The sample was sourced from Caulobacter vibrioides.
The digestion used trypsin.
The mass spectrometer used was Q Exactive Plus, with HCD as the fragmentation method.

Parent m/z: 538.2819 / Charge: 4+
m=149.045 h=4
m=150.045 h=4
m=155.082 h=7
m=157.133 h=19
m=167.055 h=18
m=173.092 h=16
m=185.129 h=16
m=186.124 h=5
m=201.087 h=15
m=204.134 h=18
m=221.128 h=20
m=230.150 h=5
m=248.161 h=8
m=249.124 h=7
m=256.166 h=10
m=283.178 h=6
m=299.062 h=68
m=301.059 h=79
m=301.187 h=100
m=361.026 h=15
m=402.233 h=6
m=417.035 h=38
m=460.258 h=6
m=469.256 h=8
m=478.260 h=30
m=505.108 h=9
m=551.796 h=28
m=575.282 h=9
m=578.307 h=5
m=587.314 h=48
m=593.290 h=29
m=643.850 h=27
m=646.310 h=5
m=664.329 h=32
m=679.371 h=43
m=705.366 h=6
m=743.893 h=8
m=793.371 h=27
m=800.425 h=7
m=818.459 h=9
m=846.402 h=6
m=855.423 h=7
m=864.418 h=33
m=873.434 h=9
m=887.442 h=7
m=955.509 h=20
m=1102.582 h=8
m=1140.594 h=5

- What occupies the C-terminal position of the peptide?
  That is lysine (K).

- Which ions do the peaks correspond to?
  155.082 is internal PG, 157.133 is internal AL-CO, 173.092 is internal AE-CO, 185.129 is internal AL, 186.124 is y2-H2O, 201.087 is internal AE, 204.134 is y2, 221.128 is internal TF-CO, 230.150 is b2, 249.124 is internal TF, 256.166 is internal ALA, 283.178 is y3-H2O, 301.187 is y3, 402.233 is y4, 460.258 is b4-H2O, 469.256 is y8-H2O^2, 478.260 is b4, 551.796 is y9^2, 575.282 is b5-H2O, 578.307 is y10-H2O^2, 587.314 is y10^2, 593.290 is b5, 643.850 is y11^2, 646.310 is b6-H2O, 664.329 is b6, 679.371 is y12^2, 743.893 is y13^2, 793.371 is b7, 800.425 is y7-H2O, 818.459 is y7, 846.402 is b8-H2O, 864.418 is b8, 887.442 is y16^2, 955.509 is y8, 1102.582 is y9

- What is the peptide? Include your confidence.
  1. KTFTDAEALAFHRYPTPGK, probability 0.99